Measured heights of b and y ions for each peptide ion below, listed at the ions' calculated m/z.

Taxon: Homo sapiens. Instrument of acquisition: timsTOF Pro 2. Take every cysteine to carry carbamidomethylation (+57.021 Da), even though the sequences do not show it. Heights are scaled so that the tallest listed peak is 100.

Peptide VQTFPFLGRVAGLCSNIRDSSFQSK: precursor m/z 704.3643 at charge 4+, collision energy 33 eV
228.134 18 b2; 329.182 80 b3; 362.203 55 y3;
476.250 38 b4; 523.793 95 b9++; 596.304 100 y5;
634.815 56 y11++; 637.356 99 b12++; 683.336 58 y6;
693.898 67 b13++; 773.914 75 b14++; 817.430 50 b15++;
833.456 97 b7; 890.477 41 b8; 962.987 50 y17++;
991.497 91 y18++; 1066.557 88 b19++; 1121.573 60 y20++;
1170.100 74 y21++; 1268.623 32 y11

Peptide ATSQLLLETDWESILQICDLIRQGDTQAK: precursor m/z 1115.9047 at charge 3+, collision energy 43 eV
388.183 57 b4; 501.267 75 b5; 614.351 100 b6;
619.305 33 y6; 622.833 68 y11++; 702.849 62 y12++;
727.435 73 b7; 747.363 52 y7; 759.391 66 y13++;
823.420 85 y14++; 856.477 37 b8; 879.962 58 y15++;
957.525 50 b9; 980.020 52 y17++; 1044.541 56 y18++;
1072.552 77 b10; 1137.581 41 y19++; 1195.094 52 y20++;
1245.618 72 y21++; 1310.140 55 y22++; 1366.682 70 y23++;
1423.224 77 y24++; 1479.766 45 y25++

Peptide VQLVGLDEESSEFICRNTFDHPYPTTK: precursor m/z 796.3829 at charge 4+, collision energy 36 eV
228.134 25 b2; 248.160 48 y2; 341.218 100 b3;
422.222 36 y7++; 440.287 68 b4; 446.261 32 y4;
497.308 17 b5; 603.793 36 y10++; 610.392 19 b6;
706.377 24 y6; 725.419 20 b7; 738.865 43 y12++;
818.880 30 y13++; 843.436 35 y7; 854.462 25 b8;
875.422 4 y14++; 948.957 42 y15++; 958.463 21 y8;
983.504 18 b9; 988.973 9 b17++; 1013.478 21 y16++;
1056.994 21 y17++; 1100.510 57 y18++; 1105.531 7 y9;
1113.031 22 b19++; 1157.568 36 b11; 1165.031 26 y19++;
1170.544 22 b20++; 1206.579 25 y10; 1229.553 82 y20++;
1287.066 28 y21++; 1287.600 24 b22++; 1372.119 35 y23++

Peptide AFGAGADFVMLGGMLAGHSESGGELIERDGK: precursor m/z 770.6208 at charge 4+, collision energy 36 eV
276.134 43 b3; 347.171 48 b4; 404.193 4 b5;
475.230 39 b6; 475.262 37 y4; 580.799 66 y11++;
590.257 100 b7; 604.305 46 y5; 645.320 61 y12++;
688.836 64 y13++; 717.389 56 y6; 737.325 36 b8;
757.366 42 y14++; 785.876 56 y15++; 821.395 44 y16++;
830.473 38 y7; 836.394 24 b9; 877.937 52 y17++;
960.443 44 b20++; 967.434 42 b10; 971.968 32 y19++;
1000.479 54 y20++; 1057.021 71 y21++; 1073.559 47 y10;
1122.541 69 y22++; 1160.591 36 y11; 1172.075 20 y23++;
1194.561 34 b13; 1245.609 25 y24++; 1438.686 5 b15

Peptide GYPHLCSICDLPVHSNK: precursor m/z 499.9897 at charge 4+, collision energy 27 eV
341.188 42 y6++; 348.188 29 y3; 455.204 48 b4;
485.247 39 y4; 535.258 48 y9++; 568.288 37 b5;
584.315 20 y5; 591.800 42 y10++; 681.368 100 y6;
728.318 43 b6; 794.452 35 y7; 815.350 43 b7;
825.382 15 b14++; 840.403 49 y14++; 909.479 30 y8;
928.435 15 b8; 1069.510 71 y9; 1203.492 4 b10

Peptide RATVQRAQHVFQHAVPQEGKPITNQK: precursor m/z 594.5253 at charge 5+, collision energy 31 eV
275.171 32 y2; 350.703 68 y6++; 389.214 39 y3;
443.261 33 y8++; 456.262 37 b8++; 490.262 29 y4;
524.792 36 b9++; 574.326 72 b10++; 603.346 25 y5;
620.338 91 y11++; 647.860 29 b11++; 669.872 32 y12++;
700.399 100 y6; 705.391 41 y13++; 711.889 53 b12++;
773.920 28 y14++; 780.419 38 b13++; 815.937 87 b14++;
828.494 28 y7; 837.950 14 y15++; 865.471 69 b15++;
885.515 18 y8; 1014.558 23 y9; 1042.548 33 b18++;
1071.059 30 b19++; 1142.616 7 y10; 1239.669 20 y11

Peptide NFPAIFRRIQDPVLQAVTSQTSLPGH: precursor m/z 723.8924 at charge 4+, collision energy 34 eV
310.151 100 y3; 413.706 93 y8++; 423.235 46 y4;
464.230 58 y9++; 510.267 52 y5; 513.764 32 y10++;
549.283 59 y11++; 611.315 79 y6; 613.312 37 y12++;
679.870 54 b11++; 739.373 32 y7; 777.931 35 b13++;
825.428 16 y16++; 826.405 18 y8; 834.473 40 b14++;
898.502 34 b15++; 927.453 79 y9; 934.021 83 b16++;
983.555 58 b17++; 1002.563 37 b8; 1026.521 33 y10;
1034.078 36 b18++; 1077.595 27 b19++; 1097.559 35 y11;
1358.733 20 b11

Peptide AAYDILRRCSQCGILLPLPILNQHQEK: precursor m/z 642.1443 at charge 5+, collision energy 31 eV
553.801 100 y9++; 658.870 67 y11++; 783.374 34 y6;
803.441 18 b7; 832.903 54 b14++; 889.445 31 b15++;
896.458 51 y7; 1009.543 44 y8; 1106.595 43 y9

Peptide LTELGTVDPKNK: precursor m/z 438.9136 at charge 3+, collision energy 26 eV
215.139 48 b2; 389.251 41 y3; 457.266 67 b4;
486.280 51 y9++; 486.303 87 y4; 601.325 100 y11++;
601.330 37 y5; 700.399 21 y6; 801.446 54 y7;
829.430 48 b8; 858.468 69 y8; 971.552 24 y9

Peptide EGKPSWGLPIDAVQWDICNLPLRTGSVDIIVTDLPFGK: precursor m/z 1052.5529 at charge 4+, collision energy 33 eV
389.211 63 y7++; 448.255 31 y4; 561.340 62 y5;
609.342 64 y11++; 675.856 24 b13++; 676.366 89 y6;
739.886 77 b14++; 777.414 38 y7; 832.925 97 b15++;
859.478 100 y16++; 876.483 48 y8; 946.981 73 b17++;
964.546 59 y18++; 989.567 67 y9; 1078.110 55 y20++;
1140.560 83 b20++; 1158.125 35 y21++; 1217.678 27 y11;
1350.705 30 b13; 1365.220 43 y24++; 1478.784 59 y26++